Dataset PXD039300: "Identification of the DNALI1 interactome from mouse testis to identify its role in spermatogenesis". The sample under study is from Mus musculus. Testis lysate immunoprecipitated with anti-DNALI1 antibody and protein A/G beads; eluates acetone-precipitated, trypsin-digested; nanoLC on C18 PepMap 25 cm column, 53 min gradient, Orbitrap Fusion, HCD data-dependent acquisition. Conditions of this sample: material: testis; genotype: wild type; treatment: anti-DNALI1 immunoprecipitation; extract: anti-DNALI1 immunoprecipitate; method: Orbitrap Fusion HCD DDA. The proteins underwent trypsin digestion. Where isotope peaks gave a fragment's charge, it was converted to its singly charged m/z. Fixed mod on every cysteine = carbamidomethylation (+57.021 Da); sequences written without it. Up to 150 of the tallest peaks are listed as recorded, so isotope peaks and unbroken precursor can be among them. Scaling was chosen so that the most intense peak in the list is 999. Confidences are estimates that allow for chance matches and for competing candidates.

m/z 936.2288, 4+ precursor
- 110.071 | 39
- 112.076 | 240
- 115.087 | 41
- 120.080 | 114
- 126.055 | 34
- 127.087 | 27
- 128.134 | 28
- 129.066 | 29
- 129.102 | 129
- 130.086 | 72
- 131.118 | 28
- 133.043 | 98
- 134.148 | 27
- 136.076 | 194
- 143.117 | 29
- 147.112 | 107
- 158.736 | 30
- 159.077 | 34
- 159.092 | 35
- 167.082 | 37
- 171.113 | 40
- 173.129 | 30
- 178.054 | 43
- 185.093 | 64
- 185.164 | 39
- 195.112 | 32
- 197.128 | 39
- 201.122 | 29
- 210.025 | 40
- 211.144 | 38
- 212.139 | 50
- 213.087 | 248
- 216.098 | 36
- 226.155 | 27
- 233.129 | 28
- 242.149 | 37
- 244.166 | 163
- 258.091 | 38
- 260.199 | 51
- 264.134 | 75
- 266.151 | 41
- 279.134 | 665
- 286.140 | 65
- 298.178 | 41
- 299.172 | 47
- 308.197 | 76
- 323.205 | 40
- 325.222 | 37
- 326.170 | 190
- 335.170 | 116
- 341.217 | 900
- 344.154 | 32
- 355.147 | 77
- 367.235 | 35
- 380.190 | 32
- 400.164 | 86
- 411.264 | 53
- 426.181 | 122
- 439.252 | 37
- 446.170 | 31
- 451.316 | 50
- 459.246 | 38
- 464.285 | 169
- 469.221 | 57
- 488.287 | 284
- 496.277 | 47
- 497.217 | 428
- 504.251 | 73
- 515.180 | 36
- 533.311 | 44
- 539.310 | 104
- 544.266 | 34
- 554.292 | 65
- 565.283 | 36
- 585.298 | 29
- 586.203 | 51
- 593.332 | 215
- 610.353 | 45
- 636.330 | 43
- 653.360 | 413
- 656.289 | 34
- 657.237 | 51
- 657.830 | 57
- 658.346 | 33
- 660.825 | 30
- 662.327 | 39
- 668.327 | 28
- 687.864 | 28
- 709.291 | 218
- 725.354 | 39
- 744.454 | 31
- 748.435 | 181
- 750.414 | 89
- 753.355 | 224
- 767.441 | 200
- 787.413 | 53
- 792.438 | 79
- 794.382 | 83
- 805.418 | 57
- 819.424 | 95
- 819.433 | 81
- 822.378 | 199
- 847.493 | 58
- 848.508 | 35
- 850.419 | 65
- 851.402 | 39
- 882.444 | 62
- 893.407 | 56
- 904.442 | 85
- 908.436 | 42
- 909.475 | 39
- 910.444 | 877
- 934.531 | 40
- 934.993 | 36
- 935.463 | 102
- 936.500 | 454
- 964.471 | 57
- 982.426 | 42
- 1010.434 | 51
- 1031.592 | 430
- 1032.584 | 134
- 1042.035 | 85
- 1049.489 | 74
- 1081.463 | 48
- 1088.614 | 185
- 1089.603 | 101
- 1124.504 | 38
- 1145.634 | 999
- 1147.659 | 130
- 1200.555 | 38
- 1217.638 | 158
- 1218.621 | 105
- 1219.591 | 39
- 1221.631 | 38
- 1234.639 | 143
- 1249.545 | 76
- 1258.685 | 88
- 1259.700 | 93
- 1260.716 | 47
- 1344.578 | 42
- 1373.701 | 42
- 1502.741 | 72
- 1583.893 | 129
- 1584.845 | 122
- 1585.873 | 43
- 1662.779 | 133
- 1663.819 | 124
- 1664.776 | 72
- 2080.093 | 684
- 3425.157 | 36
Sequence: unidentified
Precursor neutral mass: 3740.886 Da